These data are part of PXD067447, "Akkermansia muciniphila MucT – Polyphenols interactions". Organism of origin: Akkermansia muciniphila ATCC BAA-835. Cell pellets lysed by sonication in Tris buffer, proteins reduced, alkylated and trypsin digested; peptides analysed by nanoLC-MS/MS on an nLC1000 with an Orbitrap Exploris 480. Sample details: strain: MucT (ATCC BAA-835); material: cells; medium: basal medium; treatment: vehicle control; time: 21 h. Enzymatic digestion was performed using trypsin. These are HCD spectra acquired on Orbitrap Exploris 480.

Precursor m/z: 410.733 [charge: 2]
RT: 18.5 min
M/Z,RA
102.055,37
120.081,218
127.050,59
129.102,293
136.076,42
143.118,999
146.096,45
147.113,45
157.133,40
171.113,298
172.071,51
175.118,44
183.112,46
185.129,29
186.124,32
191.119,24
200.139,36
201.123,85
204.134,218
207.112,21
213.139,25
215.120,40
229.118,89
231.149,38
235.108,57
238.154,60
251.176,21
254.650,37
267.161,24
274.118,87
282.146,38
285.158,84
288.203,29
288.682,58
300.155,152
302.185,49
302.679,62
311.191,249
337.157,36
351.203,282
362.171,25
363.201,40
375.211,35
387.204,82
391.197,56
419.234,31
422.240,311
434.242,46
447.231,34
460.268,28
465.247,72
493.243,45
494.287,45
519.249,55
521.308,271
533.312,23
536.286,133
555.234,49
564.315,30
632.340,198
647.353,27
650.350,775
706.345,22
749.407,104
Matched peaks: y1 (147.113), y2 (204.134), y3 (351.203), y4 (422.240), y5 (521.308), y6 (650.350), y7^2 (375.211), b2 (171.113), b3 (300.155), y1-H2O (129.102), y2-H2O (186.124), y6-H2O (632.340), b3-H2O (282.146), a2 (143.118), internal VE-CO (201.123), internal VE (229.118), imm E (102.055), imm F (120.081)
Proposed peptides:
* AVEVAFGK (confidence 0.99)
Chemical formula: C38H61N9O11; Calculated mass: 819.4491 Da; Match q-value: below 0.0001; Protein's organism: Akkermansia muciniphila; Precursor neutral mass: 819.451 Da; Residues the ladder does not order: none